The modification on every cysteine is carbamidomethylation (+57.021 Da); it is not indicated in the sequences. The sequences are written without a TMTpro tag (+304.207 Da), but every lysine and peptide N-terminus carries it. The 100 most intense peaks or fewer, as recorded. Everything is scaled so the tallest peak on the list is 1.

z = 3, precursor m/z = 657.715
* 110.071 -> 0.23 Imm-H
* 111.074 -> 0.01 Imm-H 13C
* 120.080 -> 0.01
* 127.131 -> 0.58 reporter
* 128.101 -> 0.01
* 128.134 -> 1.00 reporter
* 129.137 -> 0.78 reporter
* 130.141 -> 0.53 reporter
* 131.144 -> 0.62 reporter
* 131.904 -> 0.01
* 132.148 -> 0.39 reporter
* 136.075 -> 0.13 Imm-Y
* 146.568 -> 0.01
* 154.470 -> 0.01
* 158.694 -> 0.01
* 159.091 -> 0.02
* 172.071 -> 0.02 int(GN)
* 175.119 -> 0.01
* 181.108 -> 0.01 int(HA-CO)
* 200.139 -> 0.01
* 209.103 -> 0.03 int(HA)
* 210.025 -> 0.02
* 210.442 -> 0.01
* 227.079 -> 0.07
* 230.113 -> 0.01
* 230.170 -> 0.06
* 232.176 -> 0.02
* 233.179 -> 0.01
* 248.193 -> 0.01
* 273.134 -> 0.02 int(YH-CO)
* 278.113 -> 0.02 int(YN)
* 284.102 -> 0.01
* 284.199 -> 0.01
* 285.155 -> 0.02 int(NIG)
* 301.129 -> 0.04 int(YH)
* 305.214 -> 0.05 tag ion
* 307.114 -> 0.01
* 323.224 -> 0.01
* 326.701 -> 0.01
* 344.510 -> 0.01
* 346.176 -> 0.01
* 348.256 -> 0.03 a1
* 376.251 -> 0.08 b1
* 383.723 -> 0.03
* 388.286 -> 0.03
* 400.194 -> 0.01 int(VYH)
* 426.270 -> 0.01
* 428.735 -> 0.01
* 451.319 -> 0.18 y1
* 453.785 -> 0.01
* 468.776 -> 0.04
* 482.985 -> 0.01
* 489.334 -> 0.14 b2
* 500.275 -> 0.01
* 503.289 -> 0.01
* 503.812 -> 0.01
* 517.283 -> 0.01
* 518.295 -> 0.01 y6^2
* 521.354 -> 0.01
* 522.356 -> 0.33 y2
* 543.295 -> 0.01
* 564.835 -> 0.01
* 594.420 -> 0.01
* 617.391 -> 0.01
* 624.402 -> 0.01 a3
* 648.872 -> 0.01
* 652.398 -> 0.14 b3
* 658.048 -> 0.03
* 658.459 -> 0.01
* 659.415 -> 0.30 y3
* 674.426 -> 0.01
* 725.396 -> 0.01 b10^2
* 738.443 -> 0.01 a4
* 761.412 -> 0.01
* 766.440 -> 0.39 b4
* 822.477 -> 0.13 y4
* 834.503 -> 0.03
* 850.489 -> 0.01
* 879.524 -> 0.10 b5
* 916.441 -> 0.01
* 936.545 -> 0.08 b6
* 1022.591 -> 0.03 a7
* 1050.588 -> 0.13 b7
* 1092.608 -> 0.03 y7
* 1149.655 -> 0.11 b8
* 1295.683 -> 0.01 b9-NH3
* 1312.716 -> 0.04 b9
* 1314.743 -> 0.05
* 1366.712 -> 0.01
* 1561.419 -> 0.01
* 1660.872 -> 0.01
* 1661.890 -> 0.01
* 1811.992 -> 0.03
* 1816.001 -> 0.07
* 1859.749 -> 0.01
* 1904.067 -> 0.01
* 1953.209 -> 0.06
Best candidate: ALYNIGNVYHAK (0.80); ALYNLGNVYHAK (0.20)
These differ only by I and L, which have the same mass.
Observed mass: 1970.123 Da

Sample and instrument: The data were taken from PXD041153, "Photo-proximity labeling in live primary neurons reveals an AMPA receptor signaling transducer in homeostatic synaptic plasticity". Sample organism: Rattus norvegicus. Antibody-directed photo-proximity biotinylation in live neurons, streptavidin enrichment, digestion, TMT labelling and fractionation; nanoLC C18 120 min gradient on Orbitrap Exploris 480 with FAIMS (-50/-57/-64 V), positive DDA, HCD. The sample: material: primary neurons. Digestion: trypsin. These spectra were measured on Orbitrap Exploris 480. Peaks come from MaxQuant's processed lists, in which most multiply charged fragments are given as 1+.